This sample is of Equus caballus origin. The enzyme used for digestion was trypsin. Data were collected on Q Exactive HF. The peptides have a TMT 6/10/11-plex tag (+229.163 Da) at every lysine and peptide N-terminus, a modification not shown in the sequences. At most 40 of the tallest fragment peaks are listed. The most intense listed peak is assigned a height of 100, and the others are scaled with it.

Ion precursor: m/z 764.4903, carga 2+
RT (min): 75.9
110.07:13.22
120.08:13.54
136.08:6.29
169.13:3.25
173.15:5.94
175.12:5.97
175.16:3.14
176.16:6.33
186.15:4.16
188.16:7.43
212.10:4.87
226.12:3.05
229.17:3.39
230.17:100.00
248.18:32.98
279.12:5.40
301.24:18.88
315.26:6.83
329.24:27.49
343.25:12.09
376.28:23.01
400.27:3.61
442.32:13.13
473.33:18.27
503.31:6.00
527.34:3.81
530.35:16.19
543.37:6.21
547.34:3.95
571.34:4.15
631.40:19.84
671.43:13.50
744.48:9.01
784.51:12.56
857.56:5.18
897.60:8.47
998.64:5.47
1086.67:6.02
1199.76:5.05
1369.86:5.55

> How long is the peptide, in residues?
10 residues.

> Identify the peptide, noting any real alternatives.
VLTQLITGPK (secure)

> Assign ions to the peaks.
intact tag at 230.17; a1 at 301.24; b1 at 329.24; y1 at 376.28; b2 at 442.32; y2 at 473.33; y3 at 530.35; b3 at 543.37; y4 at 631.40; b4 at 671.43; y5 at 744.48; b5 at 784.51; y6 at 857.56; b6 at 897.60; b7 at 998.64; y8 at 1086.67; y9 at 1199.76

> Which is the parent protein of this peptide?
Sarcoglycan delta (SGCD, A0A9L0R0W5), residues 216 to 225.

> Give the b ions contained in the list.
b1, b2, b3, b4, b5, b6 and b7.

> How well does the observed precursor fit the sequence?
The calculated m/z equals 764.4974; accordingly, the error equals -9.2 ppm.